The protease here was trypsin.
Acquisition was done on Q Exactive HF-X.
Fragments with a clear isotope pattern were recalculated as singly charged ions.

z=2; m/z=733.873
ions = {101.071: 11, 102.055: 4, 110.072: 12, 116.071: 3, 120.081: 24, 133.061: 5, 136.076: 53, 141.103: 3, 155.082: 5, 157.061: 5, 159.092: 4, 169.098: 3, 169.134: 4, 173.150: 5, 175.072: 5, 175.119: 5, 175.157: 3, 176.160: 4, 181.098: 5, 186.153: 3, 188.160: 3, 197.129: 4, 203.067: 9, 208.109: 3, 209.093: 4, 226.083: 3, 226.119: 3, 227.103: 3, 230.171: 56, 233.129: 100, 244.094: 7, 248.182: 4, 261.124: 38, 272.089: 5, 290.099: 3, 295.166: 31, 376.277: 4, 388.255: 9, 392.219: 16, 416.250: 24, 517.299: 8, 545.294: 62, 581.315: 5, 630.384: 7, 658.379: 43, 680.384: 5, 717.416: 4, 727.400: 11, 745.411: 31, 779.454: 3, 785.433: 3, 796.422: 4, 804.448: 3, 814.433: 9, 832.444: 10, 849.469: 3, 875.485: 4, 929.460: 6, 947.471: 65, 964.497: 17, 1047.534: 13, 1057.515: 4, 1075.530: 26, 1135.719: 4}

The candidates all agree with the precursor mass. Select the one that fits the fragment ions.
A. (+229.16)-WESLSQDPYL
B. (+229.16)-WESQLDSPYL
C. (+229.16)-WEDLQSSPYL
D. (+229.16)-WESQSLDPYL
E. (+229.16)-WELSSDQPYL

E - (+229.16)-WELSSDQPYL.

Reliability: high
Peak identities:
233.129 → internal PY-CO
947.471 → b6
545.294 → b2
230.171 → whole tag
136.076 → imm(Y)
658.379 → b3
261.124 → internal PY
745.411 → b4
295.166 → y2
1075.530 → b7
416.250 → b1
392.219 → y3
1047.534 → a7
727.400 → b4-H2O
101.071 → imm(Q)
832.444 → b5
203.067 → internal SD
814.433 → b5-H2O
388.255 → a1
517.299 → a2
244.094 → internal DQ
630.384 → a3
929.460 → b6-H2O
175.072 → internal SS
272.089 → internal SSD-H2O
157.061 → internal SS-H2O
102.055 → imm(E)
1057.515 → b7-H2O
717.416 → a4
159.092 → imm(W)
804.448 → a5
226.119 → internal QP
290.099 → internal SSD